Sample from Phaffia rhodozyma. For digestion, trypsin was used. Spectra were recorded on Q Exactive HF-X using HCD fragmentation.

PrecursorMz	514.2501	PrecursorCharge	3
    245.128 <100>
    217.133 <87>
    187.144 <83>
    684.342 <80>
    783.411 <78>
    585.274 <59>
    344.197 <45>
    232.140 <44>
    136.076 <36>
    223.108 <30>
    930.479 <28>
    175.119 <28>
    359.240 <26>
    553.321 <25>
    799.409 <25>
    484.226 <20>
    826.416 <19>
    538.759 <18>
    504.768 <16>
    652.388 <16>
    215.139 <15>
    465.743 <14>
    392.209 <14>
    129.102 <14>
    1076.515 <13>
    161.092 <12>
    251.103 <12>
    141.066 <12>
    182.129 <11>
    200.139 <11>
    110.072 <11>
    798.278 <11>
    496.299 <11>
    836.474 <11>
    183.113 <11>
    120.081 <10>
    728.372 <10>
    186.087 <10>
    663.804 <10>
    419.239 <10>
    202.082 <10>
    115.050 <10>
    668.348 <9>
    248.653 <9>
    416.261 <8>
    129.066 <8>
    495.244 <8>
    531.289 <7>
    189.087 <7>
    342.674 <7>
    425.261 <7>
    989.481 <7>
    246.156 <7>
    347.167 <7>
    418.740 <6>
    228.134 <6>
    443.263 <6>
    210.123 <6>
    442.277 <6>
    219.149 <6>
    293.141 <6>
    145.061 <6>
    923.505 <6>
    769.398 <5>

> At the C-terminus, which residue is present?
Arginine, i.e. R.

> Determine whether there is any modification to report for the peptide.
No modifications to list.

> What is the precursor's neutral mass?
1539.728 Da; that is (m/z − 1.00728) times 3.

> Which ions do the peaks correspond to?
110.07 [immonium H]; 136.08 [immonium Y]; 175.12 [y1]; 187.14 [a2]; 215.14 [b2]; 416.26 [y3]; 495.24 [y8^2]; 531.29 [y4]; 538.76 [y9^2]; 663.80 [y11^2]; 668.35 [y5]; 769.40 [y6]; 826.42 [y7]; 989.48 [y8]; 1076.52 [y9]

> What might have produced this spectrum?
{"TLSYSYGTHDIQR": "confident, 99%"}
Probable co-eluting peptide: TSSNLNSPSNILHR (3+, m/z 513.93): 189.09 [b2]; 425.26 [y3]; 652.39 [y5]; 836.47 [y7]; 923.51 [y8]